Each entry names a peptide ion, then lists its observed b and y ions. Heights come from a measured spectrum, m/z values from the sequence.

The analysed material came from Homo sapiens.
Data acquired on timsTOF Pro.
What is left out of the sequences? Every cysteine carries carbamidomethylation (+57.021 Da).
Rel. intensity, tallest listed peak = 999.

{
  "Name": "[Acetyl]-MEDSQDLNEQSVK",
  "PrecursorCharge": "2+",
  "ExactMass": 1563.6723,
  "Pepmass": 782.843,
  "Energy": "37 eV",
  "masses": [505.160,590.314,704.357,748.245,861.329,932.468,1060.527,1262.586],
  "heights": [754,296,285,652,999,133,662,438],
  "ion": ["b4+","y5+","y6+","b6+","b7+","y8+","y9+","y11+"]
}

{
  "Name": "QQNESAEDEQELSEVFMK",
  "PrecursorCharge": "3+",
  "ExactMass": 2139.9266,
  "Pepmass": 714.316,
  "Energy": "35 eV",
  "masses": [257.124,278.153,370.686,371.167,425.222,427.228,500.210,524.290,555.779,587.242,653.333,658.279,740.365,742.335,787.322,853.449,902.349,982.491,1031.391,1110.550,1159.450,1239.593,1288.492,1354.620],
  "heights": [225,340,343,311,579,320,639,320,164,835,383,478,967,89,544,999,498,227,259,412,112,207,107,63],
  "ion": ["b2+","y2+","y6++","b3+","y3+","y7++","b4+","y4+","y9++","b5+","y5+","b6+","y6+","y12++","b7+","y7+","b8+","y8+","b9+","y9+","b10+","y10+","b11+","y11+"]
}

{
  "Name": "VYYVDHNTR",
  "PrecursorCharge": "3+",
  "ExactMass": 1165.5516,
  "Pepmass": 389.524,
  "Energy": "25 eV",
  "masses": [263.139,321.651,371.186,390.210,452.717,527.268,534.249,642.295,741.364,904.427],
  "heights": [309,795,782,579,624,946,999,828,145,125],
  "ion": ["b2+","y5++","y6++","y3+","y7++","y4+","y8++","y5+","y6+","y7+"]
}

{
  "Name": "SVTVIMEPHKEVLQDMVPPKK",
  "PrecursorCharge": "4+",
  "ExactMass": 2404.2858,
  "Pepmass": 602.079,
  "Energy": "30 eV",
  "masses": [288.155,372.261,387.224,469.313,528.299,568.382,699.422,814.449,823.458,887.980,942.508,953.500,1055.592,1283.703],
  "heights": [940,361,428,462,630,319,646,336,999,714,730,445,596,84],
  "ion": ["b3+","y3+","b4+","y4+","y9++","y5+","y6+","y7+","y14++","y15++","y8+","y16++","y9+","y11+"]
}

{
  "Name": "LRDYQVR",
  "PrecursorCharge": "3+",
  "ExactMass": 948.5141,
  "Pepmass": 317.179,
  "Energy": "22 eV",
  "masses": [274.187,385.219,402.246,418.722,548.283,565.309,676.341],
  "heights": [322,903,445,999,671,828,547],
  "ion": ["y2+","b3+","y3+","y6++","b4+","y4+","b5+"]
}